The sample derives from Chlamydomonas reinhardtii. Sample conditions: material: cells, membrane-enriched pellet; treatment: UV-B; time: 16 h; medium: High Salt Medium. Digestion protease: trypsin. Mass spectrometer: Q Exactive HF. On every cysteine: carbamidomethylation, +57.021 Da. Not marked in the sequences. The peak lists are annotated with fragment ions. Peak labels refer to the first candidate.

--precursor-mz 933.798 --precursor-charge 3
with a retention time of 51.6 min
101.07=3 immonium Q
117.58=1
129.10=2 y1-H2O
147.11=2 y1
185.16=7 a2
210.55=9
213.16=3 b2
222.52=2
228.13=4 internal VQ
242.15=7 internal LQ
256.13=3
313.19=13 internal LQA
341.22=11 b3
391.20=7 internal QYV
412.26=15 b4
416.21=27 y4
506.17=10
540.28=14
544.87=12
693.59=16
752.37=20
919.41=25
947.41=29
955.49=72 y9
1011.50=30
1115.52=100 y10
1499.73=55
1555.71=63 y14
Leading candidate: VLQAIQYVQSNPDEVCPAGWKPGDK
Conf.: 90%
Alternatives: none
Chemical formula: C124H191N33O39S
Calculated mass: 2798.3698 Da
Neutral mass: 2798.372 Da
Order not fixed by the main ion series: V1-L2, I5-N11, P12-V15, P17-K21, P22-D24